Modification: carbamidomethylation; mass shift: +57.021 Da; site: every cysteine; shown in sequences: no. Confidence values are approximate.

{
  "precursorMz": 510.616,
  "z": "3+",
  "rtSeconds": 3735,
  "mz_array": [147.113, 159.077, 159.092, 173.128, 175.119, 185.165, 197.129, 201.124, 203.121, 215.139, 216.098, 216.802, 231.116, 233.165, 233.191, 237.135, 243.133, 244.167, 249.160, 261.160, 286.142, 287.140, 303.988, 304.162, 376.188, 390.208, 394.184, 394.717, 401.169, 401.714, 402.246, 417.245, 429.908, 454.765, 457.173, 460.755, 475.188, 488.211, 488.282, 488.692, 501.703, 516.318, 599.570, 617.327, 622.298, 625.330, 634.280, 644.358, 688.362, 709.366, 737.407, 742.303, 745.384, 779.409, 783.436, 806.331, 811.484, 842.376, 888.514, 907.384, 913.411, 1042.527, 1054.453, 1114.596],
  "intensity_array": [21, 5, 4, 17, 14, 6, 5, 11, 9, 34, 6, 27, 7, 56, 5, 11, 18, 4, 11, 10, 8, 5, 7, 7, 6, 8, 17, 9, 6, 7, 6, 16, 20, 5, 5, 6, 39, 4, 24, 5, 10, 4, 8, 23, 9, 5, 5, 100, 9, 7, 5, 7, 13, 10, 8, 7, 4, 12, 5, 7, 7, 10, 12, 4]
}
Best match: LEPERLEFVGNVK
Est. probability: 90%
Alternatives: none close
Modifications: none
Formula: C69H112N18O21
Calculated monoisotopic mass: 1528.8249 Da
Bonds covered: 5 of 12
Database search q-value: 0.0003
Observed mass: 1528.826 Da
What each peak is: {"y1": 147.113, "y4": 417.245, "y5": 516.318, "y11²⁺": 644.358, "y11³⁺": 429.908, "b2": 243.133, "b5": 625.330, "b5-H2O²⁺": 304.162, "a2": 215.139, "int EFV": 376.188}
Probable co-eluting peptide: VGGHAAEYGAEALER, charge 3, m/z 510.58; its peaks: y1 175.119, y4 488.282, y5 617.327, b7 622.298, y6 688.362, y7 745.384, b9 842.376, b10 913.411

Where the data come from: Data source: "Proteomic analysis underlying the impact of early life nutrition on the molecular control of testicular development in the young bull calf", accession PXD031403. The sample was obtained from Bos taurus. Conditions of this sample: material: testes parenchyma. Cleaved with trypsin. MS2 spectra: HCD, acquired on Q Exactive.